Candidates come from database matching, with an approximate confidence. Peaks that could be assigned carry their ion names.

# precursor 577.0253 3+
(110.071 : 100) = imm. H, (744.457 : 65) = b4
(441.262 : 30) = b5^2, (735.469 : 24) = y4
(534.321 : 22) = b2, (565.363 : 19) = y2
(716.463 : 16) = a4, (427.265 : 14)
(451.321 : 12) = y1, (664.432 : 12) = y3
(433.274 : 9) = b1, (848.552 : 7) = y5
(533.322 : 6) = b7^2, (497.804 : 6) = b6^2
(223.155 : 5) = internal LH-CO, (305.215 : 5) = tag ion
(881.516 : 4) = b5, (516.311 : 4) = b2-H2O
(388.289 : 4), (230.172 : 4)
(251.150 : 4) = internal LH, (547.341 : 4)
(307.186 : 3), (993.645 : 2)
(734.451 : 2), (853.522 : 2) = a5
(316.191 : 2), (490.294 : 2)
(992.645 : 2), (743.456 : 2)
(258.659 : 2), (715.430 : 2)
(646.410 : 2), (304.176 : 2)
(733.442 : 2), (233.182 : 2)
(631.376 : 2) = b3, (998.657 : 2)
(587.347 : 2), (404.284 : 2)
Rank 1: (tmtpro)-QTPLHIAVNK(tmtpro)
Reliability: 0.99
Modifications: a TMTpro tag on the N-terminus and a TMTpro tag on K10; Monoisotopic mass: 1728.0543 Da; Intensity explained: 86%; Bonds covered: 9 of 9; Protein: E3 ubiquitin-protein ligase MIB1 (MIB1, Q86YT6); Protein positions: 531-540

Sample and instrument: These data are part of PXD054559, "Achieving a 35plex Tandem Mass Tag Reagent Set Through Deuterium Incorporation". The sample was sourced from Homo sapiens. Conditions of this sample: material: cells. The protease used was trypsin. Tandem mass spectra were obtained by HCD.